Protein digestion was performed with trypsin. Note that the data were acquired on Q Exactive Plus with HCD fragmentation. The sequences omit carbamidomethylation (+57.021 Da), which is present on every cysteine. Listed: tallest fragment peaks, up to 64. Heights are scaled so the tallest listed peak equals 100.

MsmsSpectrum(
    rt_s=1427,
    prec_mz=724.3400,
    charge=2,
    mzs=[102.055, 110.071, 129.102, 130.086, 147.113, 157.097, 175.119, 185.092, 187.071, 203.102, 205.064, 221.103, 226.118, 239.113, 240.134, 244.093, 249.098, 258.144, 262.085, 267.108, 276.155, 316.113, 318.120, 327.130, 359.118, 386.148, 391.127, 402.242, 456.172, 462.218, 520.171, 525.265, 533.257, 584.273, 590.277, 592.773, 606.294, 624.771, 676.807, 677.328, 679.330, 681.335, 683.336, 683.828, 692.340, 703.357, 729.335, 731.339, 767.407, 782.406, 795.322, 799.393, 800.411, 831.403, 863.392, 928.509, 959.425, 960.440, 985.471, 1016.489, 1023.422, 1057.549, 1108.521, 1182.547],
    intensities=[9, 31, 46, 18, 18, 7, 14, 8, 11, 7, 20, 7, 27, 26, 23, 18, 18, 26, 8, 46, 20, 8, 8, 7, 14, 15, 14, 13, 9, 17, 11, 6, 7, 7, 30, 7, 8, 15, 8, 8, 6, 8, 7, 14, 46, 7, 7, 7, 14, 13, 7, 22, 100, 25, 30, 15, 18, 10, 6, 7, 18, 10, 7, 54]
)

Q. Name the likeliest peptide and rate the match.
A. M[Oxidation]GGEEKPIGAGEEK [99%]

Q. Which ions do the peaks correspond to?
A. 102.06 is immonium E | 129.10 is y1-H2O | 130.09 is y1-NH3 | 147.11 is y1 | 205.06 is b2 | 244.09 is int(GGE) | 258.14 is y2-H2O | 262.09 is b3 | 276.16 is y2 | 316.11 is int(GEE) | 327.13 is b4-CH4SO | 391.13 is b4 | 456.17 is b5-CH4SO | 462.22 is y4 | 520.17 is b5 | 525.27 is int(PIGAGE) | 533.26 is y5 | 590.28 is y6 | 692.34 is parent-CH4SO²⁺ | 703.36 is y7 | 782.41 is y8-H2O | 800.41 is y8 | 928.51 is y9 | 1057.55 is y10 | 1108.52 is b12-CH4SO

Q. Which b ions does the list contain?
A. b2, b3, b4 and b5.

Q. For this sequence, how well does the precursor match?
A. The computed m/z is 724.3403; the error is therefore -0.4 ppm.

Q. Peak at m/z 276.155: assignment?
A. The signal at m/z 276.155 is annotated y2: the last 2 residues (EK), charge 1+.

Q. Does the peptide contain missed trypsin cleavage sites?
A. No missed cleavages.